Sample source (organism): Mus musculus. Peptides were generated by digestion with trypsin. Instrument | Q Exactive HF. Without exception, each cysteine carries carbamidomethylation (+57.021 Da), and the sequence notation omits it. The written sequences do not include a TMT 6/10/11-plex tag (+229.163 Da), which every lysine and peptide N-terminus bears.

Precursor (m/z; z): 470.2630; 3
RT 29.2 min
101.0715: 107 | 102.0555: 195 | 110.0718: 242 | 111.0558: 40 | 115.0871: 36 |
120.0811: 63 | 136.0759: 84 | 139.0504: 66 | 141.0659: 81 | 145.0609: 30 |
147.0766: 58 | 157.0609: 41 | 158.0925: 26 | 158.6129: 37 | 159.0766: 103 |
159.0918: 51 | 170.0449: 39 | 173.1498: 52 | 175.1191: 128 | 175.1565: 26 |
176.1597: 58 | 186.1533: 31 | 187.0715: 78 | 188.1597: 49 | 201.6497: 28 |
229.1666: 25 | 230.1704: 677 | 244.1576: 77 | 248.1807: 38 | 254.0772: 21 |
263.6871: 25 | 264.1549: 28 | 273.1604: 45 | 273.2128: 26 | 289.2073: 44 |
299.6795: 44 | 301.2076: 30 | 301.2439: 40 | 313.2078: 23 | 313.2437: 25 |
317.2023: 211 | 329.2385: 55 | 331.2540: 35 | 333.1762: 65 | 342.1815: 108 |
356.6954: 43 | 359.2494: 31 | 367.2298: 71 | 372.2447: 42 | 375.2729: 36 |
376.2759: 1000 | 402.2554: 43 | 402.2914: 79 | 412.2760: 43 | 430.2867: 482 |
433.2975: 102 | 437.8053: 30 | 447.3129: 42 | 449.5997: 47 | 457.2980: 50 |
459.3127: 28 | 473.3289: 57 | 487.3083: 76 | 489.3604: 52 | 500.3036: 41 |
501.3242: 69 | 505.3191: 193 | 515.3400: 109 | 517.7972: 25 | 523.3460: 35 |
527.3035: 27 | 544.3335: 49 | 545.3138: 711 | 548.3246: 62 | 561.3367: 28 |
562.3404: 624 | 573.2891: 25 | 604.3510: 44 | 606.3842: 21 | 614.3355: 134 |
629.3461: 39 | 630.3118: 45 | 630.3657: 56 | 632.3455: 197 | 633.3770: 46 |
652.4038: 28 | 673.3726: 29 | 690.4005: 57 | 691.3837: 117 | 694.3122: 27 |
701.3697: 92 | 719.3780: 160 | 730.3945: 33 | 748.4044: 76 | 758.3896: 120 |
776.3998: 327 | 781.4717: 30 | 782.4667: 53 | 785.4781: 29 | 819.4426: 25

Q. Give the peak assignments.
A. 376.2759: y1; 545.3138: b3; 230.1704: intact tag; 562.3404: y3; 430.2867: b2; 776.3998: b6; 317.2023: b1; 632.3455: b4; 102.0555: E immonium; 505.3191: y2; 719.3780: b5; 614.3355: b4-H2O; 758.3896: b6-H2O; 691.3837: a5; 159.0766: int GE-CO; 701.3697: b5-H2O; 402.2914: a2; 187.0715: int GE; 244.1576: y2-H2O^2+; 748.4044: a6; 487.3083: y2-H2O; 690.4005: y5; 544.3335: y3-H2O; 633.3770: y4; 273.1604: y3-NH3^2+; 289.2073: a1; 604.3510: a4; 412.2760: b2-H2O; 359.2494: y1-NH3; 145.0609: int SG; 673.3726: y5-NH3; 527.3035: b3-H2O

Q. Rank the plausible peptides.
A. SLDSSGAGEK
Posterior probability: 99%

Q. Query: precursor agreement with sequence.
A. The calculated m/z is 470.2610, so the error is +4.3 ppm.

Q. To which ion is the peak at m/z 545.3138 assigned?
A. The ion observed at m/z 545.3138 is b3. It represents the first 3 residues (SLD), charge 1+.

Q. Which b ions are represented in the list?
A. b1, b2, b3, b4, b5 and b6.